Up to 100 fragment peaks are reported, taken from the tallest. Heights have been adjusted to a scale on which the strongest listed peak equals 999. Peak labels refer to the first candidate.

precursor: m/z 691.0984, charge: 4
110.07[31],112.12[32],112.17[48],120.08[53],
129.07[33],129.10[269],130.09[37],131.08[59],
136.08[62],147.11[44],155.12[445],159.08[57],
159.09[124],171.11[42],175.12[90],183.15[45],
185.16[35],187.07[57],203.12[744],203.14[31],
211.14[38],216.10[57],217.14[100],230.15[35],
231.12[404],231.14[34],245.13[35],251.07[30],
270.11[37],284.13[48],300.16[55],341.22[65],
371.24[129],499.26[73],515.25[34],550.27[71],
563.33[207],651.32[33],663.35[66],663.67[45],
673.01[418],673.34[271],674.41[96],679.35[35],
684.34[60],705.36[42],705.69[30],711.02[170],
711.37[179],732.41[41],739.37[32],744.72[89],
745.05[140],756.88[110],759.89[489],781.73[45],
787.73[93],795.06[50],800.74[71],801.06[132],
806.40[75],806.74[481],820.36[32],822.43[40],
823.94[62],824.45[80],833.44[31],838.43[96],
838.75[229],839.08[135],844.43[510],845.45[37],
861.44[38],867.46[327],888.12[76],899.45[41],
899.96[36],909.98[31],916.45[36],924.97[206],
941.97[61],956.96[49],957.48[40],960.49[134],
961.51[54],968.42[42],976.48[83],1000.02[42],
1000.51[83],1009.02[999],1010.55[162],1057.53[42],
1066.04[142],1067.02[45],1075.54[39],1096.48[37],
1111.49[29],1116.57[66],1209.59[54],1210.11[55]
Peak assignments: 120.08 imm. F, 131.08 internal GT-CO, 159.08 internal GT, 171.11 internal LG, 175.12 y1, 187.07 internal GE, 203.12 a2, 216.10 internal TN, 217.14 internal ML-CO, 231.12 b2, 245.13 internal ML, 300.16 internal LGE, 341.22 internal IQV, 371.24 internal TIR, 673.01 y19+++, 711.02 y20+++, 711.37 y13++, 744.72 y21+++, 745.05 y21+++ isotope, 759.89 y14++, 787.73 y22+++, 806.40 b16++, 806.74 y23+++, 822.43 y7, 823.94 y15++, 824.45 y15++ isotope, 844.43 y24+++, 867.46 y16++, 888.12 y25+++, 916.45 y17-NH3++, 924.97 y17++, 960.49 y18++, 976.48 y9-H2O, 1000.02 y19-H2O++, 1000.51 y19-NH3++, 1009.02 y19++, 1057.53 y20-NH3++, 1066.04 y20++, 1116.57 y21++, 1209.59 y23++
Possible identities:
- VMLGETNPADSKPGTIRGDFCIQVGR (firm)
Calculated monoisotopic mass: 2760.3687 Da
Mass error: -1.5 ppm
Cleavages seen: 16 of 25
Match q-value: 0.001
Measured neutral mass: 2760.364 Da
Residues whose order the peaks leave open: G14-I16, R17-D19, F20-G25

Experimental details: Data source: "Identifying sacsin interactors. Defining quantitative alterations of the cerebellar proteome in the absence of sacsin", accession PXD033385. Organisms in this study: Homo sapiens and Mus musculus. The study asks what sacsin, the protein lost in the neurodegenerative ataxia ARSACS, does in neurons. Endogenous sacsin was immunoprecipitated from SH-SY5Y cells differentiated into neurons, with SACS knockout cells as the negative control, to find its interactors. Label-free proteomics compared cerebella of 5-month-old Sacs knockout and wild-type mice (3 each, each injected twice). Sample conditions: strain: C57BL/6; material: cerebellum; genotype: Sacs knockout; extract: whole tissue lysate (8 M urea); method: Orbitrap Exploris 480. Protease for the digest: trypsin. Fragmentation = HCD.